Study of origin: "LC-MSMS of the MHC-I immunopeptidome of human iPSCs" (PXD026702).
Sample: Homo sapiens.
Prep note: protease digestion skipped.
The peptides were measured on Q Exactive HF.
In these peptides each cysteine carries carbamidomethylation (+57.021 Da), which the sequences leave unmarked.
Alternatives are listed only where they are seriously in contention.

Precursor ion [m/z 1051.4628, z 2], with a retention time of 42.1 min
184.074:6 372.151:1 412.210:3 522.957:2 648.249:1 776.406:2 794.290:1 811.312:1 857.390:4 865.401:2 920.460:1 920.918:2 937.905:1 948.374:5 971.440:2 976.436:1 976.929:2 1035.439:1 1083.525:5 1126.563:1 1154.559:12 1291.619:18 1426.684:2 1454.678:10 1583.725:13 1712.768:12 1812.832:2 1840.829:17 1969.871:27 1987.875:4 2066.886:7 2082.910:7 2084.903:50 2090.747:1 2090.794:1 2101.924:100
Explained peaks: 648.249 y5, 811.312 y6, 948.374 y7, 937.905 y16++, 1987.875 y17, 776.406 b7, 920.460 b9, 1083.525 b10, 1154.559 b11, 1291.619 b12, 1454.678 b13, 1583.725 b14, 1712.768 b15, 1840.829 b16, 920.918 b16++, 1969.871 b17, 372.151 y3-H2O, 794.290 y6-NH3, 976.436 b17-H2O++, 976.929 b17-NH3++, 1126.563 a11, 1426.684 a13, 1812.832 a16, 2101.924 precursor
First choice: NLGRTYASGYAHYEEQEN
ID confidence: 0.99
Not ruled out: none found
PTMs: none; Formula: C90H128N26O33; Calculated mass: 2100.9137 Da; Precursor error: -1.3 ppm; Backbone bonds with an ion: 12 of 17; Taxon: Homo sapiens; Neutral mass: 2100.911 Da